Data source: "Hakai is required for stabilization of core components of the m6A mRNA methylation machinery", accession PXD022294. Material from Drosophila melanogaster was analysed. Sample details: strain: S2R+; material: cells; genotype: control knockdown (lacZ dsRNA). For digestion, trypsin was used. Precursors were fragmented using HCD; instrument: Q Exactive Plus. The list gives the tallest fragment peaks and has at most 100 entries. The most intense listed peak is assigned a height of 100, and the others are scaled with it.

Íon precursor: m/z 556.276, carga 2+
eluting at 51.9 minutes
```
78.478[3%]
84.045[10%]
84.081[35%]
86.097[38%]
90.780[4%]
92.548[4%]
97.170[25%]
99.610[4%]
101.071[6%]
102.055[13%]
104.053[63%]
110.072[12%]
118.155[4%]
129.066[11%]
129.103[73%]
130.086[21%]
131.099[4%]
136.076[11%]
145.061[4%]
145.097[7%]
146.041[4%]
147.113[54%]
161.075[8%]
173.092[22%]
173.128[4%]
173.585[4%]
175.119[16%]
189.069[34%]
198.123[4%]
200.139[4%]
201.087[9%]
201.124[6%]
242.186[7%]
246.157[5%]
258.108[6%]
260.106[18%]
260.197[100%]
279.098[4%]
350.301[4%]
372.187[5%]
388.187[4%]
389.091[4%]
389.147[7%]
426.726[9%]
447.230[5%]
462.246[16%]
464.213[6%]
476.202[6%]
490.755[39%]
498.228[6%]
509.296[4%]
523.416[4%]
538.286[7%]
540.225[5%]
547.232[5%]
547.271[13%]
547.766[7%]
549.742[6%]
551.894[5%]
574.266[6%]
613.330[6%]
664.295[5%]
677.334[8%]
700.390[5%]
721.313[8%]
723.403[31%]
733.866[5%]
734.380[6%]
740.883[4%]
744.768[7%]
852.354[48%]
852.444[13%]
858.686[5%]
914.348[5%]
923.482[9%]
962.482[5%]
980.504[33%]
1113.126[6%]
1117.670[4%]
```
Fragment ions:
* 147.113 = y1 +K
* 260.197 = y2 +L
* 538.286 = y4 +YD
* 723.403 = y6 +GK
* 852.444 = y7 +E
* 426.726 = y7^2
* 923.482 = y8 +A
* 462.246 = y8^2
* 980.504 = y9 +G
* 490.755 = y9^2
* 189.069 = b2 +MG
* 260.106 = b3 +A
* 389.147 = b4 +E
* 574.266 = b6 +GK
* 852.354 = b8 +YD
* 129.103 = y1-18
* 130.086 = y1-17
* 242.186 = y2-18
* 161.075 = a2
* 547.271 = p-18^2
* 547.766 = p-17^2
* 101.071 = GA-28 internal
* 129.066 = GA internal
* 173.092 = AE-28 internal
* 201.087 = AE internal
* 258.108 = GAE internal
* 279.098 = YD internal
* 464.213 = GKYD internal
* 84.045 = imm. E-18
* 84.081 = imm. K-17
* 86.097 = imm. L/I
* 102.055 = imm. E
* 104.053 = imm. M
* 136.076 = imm. Y
First choice: MGAEGKYDLK - 99%
Theoretical neutral mass: 1110.5379 Da
Protein's organism: Drosophila melanogaster